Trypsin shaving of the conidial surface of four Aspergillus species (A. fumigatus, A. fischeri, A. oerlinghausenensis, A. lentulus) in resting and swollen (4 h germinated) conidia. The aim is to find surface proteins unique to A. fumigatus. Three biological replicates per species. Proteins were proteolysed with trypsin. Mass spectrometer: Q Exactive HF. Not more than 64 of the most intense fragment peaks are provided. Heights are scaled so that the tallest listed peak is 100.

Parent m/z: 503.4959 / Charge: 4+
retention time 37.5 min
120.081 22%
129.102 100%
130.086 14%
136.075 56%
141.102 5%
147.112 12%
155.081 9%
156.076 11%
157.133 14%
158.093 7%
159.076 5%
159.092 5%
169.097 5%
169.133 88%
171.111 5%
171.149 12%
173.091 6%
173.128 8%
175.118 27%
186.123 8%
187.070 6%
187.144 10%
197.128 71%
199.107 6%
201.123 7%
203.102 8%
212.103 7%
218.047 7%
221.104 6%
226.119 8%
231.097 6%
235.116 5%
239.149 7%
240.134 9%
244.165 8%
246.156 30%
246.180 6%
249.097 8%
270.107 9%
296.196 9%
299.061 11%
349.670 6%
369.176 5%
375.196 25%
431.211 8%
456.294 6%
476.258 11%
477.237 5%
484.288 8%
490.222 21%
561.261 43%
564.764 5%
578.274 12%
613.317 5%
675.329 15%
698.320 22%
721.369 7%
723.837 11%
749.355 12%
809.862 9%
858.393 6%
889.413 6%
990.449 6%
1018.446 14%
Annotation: {"136.075": "immonium Y", "155.081": "int. PG", "158.093": "y1-NH3", "159.076": "int. AD-CO", "169.133": "a2", "175.118": "y1", "187.070": "int. AD", "197.128": "b2", "246.156": "y2", "270.107": "int. PGD", "296.196": "b3", "369.176": "int. VPGD", "375.196": "y3", "490.222": "y4", "561.261": "y5", "698.320": "y6", "723.837": "y12 2+", "809.862": "y14 2+", "858.393": "y15 2+"}
Peptide call: PVVPGDTRQAYEHADEAR (confidence 99%)
Mods: none
Formula: C85H131N27O30
Calculated monoisotopic mass: 2009.9555 Da
Mass error: -0.5 ppm
Bond coverage: 10 of 17
Neutral mass: 2009.954 Da
Termini: one end was not made by the enzyme